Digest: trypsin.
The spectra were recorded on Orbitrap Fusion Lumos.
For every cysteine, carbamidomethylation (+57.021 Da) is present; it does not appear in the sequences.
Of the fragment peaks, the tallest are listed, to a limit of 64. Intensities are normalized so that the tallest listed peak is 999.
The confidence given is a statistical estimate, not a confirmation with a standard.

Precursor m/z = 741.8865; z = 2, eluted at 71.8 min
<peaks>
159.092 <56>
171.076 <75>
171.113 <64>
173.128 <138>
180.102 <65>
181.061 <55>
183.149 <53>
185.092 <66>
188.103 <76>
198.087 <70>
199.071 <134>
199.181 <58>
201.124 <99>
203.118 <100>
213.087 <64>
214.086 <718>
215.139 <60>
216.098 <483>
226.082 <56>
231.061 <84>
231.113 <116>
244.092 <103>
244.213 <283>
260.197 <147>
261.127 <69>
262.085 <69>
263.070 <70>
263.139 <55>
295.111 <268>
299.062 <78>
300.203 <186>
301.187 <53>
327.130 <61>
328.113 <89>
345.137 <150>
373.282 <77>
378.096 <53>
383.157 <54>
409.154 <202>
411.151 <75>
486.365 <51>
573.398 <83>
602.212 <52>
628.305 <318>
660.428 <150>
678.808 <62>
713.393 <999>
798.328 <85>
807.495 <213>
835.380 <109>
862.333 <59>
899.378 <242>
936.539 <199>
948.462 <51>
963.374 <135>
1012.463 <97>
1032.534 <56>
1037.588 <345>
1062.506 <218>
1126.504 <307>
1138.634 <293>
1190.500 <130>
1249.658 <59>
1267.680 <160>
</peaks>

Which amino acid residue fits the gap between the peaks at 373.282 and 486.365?
A difference of 113.083 is observed; it matches leucine or isoleucine (L/I), residue mass 113.084.

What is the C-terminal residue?
K = lysine.

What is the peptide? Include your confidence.
1) TNETTEFSSLLLK (99%)

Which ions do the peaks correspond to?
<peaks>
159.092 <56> n/a
171.076 <75> n/a
171.113 <64> n/a
173.128 <138> n/a
180.102 <65> n/a
181.061 <55> n/a
183.149 <53> n/a
185.092 <66> n/a
188.103 <76> a2
198.087 <70> b2-H2O
199.071 <134> b2-NH3
199.181 <58> n/a
201.124 <99> n/a
203.118 <100> n/a
213.087 <64> n/a
214.086 <718> n/a
215.139 <60> n/a
216.098 <483> b2
226.082 <56> n/a
231.061 <84> n/a
231.113 <116> n/a
244.092 <103> n/a
244.213 <283> n/a
260.197 <147> y2
261.127 <69> n/a
262.085 <69> n/a
263.070 <70> n/a
263.139 <55> n/a
295.111 <268> n/a
299.062 <78> n/a
300.203 <186> n/a
301.187 <53> n/a
327.130 <61> b3-H2O
328.113 <89> b3-NH3
345.137 <150> b3
373.282 <77> y3
378.096 <53> n/a
383.157 <54> n/a
409.154 <202> n/a
411.151 <75> n/a
486.365 <51> y4
573.398 <83> y5
602.212 <52> n/a
628.305 <318> n/a
660.428 <150> y6
678.808 <62> n/a
713.393 <999> n/a
798.328 <85> n/a
807.495 <213> y7
835.380 <109> n/a
862.333 <59> n/a
899.378 <242> n/a
936.539 <199> y8
948.462 <51> n/a
963.374 <135> n/a
1012.463 <97> n/a
1032.534 <56> n/a
1037.588 <345> y9
1062.506 <218> n/a
1126.504 <307> n/a
1138.634 <293> y10
1190.500 <130> n/a
1249.658 <59> y11-H2O
1267.680 <160> y11
</peaks>

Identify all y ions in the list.
y2, y3, y4, y5, y6, y7, y8, y9, y10 and y11.

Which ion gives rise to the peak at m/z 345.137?
The identity of the m/z 345.137 peak is b3: the first 3 residues (TNE), charge 1+.

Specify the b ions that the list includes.
b2 and b3.